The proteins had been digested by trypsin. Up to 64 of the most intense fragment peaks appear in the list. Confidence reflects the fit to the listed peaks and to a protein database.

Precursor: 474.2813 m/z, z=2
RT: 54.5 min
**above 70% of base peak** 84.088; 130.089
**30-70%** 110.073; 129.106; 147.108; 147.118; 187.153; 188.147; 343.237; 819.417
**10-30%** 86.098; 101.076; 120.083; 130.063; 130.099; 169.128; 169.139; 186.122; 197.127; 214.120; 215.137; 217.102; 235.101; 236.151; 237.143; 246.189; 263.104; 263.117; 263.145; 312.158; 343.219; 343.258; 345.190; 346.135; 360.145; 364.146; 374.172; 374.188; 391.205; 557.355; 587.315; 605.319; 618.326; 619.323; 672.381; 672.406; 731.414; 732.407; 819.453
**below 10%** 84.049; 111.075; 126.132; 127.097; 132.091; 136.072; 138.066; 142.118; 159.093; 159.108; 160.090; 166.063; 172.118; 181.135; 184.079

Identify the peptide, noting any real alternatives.
KFDTLPVK
Estimated confidence: 99%
Other possibilities: none

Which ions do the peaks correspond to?
ion	m/z
y1-17	130.089
y3	343.237
y1	147.108
Imm-L/I	86.098
y7	819.453
Imm-F	120.083
y2	246.189
int(FDT-18)	346.135
int(FDT)	364.146
b3-17	374.172
b3	391.205
y5	557.355
b5-18	587.315
b5	605.319
y6	672.381

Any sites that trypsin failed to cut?
The number of missed sites is 1: after K1.

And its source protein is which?
HrgA protein (BB468_04000, A0AB36S0Q4, Helicobacter pylori), residues 174 to 181 (shared; other genes: 28).

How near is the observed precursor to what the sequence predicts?
Computed m/z 474.2817, giving -0.8 ppm error.

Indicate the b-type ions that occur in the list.
b3 and b5.